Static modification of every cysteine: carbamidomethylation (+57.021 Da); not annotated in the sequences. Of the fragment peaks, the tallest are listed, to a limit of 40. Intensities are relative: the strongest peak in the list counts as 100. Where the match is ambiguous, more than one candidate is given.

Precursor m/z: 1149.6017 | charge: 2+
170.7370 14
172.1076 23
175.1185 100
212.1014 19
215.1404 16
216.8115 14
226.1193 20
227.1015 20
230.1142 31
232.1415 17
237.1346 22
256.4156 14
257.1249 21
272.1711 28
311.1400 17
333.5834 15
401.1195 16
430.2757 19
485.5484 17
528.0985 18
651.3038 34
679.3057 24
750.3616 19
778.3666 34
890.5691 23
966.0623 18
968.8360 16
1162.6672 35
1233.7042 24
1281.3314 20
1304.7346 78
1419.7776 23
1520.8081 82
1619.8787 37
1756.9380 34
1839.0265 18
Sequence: GGPGMAAHVTDAAGNTPLHLAALR, 0.90
PTMs: none
Molecular formula: C98H160N32O30S
Precursor error: +8.2 ppm
Intensity explained: 60%
Protein's organism: Chlamydomonas reinhardtii
Observed mass: 2297.189 Da
Fragment assignments: y1 175.1185, b3 212.1014, int(HV) 237.1346, y4 430.2757, a8 651.3038, b8 679.3057, b9 778.3666, y8 890.5691, y11 1162.6672, y12 1233.7042, y13 1304.7346, y14 1419.7776, y15 1520.8081, y16 1619.8787, y17 1756.9380

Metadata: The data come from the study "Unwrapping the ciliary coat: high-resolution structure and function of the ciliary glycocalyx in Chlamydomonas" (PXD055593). Species: Chlamydomonas reinhardtii. Sample details: strain: M32; genotype: wild type; material: isolated cilia. Protein digestion was performed with trypsin. Acquisition details: instrument Q Exactive HF, fragmentation HCD.